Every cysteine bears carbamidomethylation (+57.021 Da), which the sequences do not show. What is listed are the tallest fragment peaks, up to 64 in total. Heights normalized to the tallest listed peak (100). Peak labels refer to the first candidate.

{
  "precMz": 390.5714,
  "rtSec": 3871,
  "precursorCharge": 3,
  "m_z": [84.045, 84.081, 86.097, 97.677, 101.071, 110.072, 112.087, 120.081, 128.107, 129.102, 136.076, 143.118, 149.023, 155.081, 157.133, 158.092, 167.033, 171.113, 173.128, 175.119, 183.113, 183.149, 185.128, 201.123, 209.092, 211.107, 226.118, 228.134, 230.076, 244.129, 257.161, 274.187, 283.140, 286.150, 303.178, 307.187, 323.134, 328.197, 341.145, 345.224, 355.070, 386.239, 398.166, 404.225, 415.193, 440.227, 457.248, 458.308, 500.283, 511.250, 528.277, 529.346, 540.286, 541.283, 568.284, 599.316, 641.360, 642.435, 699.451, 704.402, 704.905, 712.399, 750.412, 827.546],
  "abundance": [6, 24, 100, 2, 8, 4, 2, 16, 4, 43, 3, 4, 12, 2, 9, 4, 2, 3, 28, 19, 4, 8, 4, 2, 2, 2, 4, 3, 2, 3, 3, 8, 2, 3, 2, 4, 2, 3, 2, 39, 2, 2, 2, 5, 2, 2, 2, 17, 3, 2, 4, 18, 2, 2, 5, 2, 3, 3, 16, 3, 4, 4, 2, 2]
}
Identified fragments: 175.12 y1, 274.19 y2, 345.22 y3, 458.31 y4, 529.35 y5, 642.44 y6, 699.45 y7, 827.55 y8, 228.13 b2, 528.28 b5, 641.36 b6, 712.40 b7, 158.09 y1-NH3, 257.16 y2-NH3, 328.20 y3-NH3, 211.11 b2-NH3, 511.25 b5-NH3, 500.28 a5, 143.12 int. GI-CO, 157.13 int. IA-CO, 171.11 int. GI, 185.13 int. IA, 230.08 int. ND, 244.13 int. DK, 415.19 int. NDKG, 84.08 Imm-K-NH3, 86.10 Imm-L/I, 112.09 Imm-R-NH3
Putative peptide: LNDKGIAIAVR
Confidence: 0.99
Elemental formula: C51H92N16O15 | Theoretical neutral mass: 1168.6928 Da | Error: -0.4 ppm | Explained intensity: 61% | Protein match: RESC1/2 CYTH-like domain-containing protein (LtaPh_2206300, A0A640KGE7) | Protein positions: 423-433 | Protein's organism: Leishmania tarentolae | Observed mass: 1168.692 Da | Order not fixed by the main ion series: L1-N2

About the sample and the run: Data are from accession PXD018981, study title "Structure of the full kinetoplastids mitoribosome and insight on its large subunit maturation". Organisms in this study: Leishmania tarentolae and Trypanosoma cruzi cruzi. The digestion used trypsin. Data were collected with HCD fragmentation on Q Exactive.